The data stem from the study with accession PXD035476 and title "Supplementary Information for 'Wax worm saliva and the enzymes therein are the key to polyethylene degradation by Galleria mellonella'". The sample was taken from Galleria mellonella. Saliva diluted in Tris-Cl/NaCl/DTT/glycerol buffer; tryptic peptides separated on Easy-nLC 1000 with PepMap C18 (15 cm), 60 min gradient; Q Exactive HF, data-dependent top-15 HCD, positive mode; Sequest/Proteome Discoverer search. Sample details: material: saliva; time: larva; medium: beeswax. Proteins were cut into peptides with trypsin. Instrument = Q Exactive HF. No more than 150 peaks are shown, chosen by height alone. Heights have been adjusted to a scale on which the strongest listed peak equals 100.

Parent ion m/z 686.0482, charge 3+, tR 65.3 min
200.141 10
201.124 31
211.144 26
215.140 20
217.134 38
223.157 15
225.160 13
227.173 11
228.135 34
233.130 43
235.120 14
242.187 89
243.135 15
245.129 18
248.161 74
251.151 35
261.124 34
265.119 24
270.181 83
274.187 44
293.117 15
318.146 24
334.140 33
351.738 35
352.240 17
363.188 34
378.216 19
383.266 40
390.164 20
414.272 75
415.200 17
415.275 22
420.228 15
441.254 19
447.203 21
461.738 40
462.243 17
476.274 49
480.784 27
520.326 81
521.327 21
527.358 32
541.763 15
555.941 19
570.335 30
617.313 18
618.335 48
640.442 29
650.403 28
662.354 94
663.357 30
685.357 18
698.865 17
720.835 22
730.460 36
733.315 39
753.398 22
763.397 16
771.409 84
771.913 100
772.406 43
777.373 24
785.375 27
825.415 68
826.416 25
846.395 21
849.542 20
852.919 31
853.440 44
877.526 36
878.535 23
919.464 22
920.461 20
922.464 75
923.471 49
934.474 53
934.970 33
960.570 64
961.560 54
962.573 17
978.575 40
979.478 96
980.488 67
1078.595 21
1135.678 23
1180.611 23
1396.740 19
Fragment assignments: 242.187 = a2, 248.161 = y2, 270.181 = b2, 318.146 = int GPY, 363.188 = y3, 383.266 = b3, 415.200 = int WLD, 447.203 = int PYW, 461.738 = y7 2+, 462.243 = y7 2+ iso1, 476.274 = y4, 480.784 = b8-H2O 2+, 520.326 = b4, 521.327 = b4 iso1, 662.354 = y5, 663.357 = y5 iso1, 730.460 = b6, 825.415 = y6, 826.416 = y6 iso1, 877.526 = b7, 878.535 = b7 iso1, 922.464 = y7, 923.471 = y7 iso1, 960.570 = b8-H2O, 978.575 = b8, 979.478 = y8, 980.488 = y8 iso1
Putative peptide: [+57.0215]-LVIHPLFTVGPYWLDTK
Est. probability: 75%
Not ruled out: something unlisted, 25%
Precursor neutral mass: 2055.123 Da